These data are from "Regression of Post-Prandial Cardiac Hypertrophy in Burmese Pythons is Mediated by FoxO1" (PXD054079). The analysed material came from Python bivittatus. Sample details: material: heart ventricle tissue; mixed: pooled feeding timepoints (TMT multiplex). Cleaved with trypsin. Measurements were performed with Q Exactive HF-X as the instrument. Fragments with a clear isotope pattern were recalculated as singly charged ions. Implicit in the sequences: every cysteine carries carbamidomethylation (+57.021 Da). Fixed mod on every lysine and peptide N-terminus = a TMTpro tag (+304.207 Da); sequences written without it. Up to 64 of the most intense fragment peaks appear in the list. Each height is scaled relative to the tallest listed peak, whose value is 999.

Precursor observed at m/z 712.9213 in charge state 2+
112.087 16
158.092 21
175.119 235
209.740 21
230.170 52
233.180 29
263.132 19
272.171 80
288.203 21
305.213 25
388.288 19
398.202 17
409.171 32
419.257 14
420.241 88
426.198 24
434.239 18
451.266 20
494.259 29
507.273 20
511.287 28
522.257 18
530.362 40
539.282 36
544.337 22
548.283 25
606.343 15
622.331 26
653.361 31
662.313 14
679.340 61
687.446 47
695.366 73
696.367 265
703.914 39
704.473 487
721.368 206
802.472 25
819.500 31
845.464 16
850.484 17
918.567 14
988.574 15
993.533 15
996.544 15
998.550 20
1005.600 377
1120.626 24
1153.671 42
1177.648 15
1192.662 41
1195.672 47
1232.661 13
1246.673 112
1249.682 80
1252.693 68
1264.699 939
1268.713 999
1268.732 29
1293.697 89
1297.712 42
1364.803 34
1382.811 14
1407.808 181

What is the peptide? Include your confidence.
DSVDKPR
Match confidence: confident, 99%

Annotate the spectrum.
112.087: immonium R-NH3, 158.092: y1-NH3+, 175.119: y1+, 272.171: y2+, 305.213: cleaved tag, 420.241: b1+, 507.273: b2+, 606.343: b3+, 687.446: y3-NH3+, 703.914: prec-H2O++, 704.473: y3+, 721.368: b4+, 802.472: y4-NH3+, 819.500: y4+, 918.567: y5+, 988.574: y6-NH3+, 1005.600: y6+, 1153.671: b5+

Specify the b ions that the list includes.
b1, b2, b3, b4 and b5.

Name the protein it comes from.
Chromobox protein homolog 3 isoform X1 (CBX3, A0A9F2QA44), residues 110 to 116.

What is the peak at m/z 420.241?
Ion: b1+. m/z: 420.241. Corresponds to the first residue (D), charge 1+.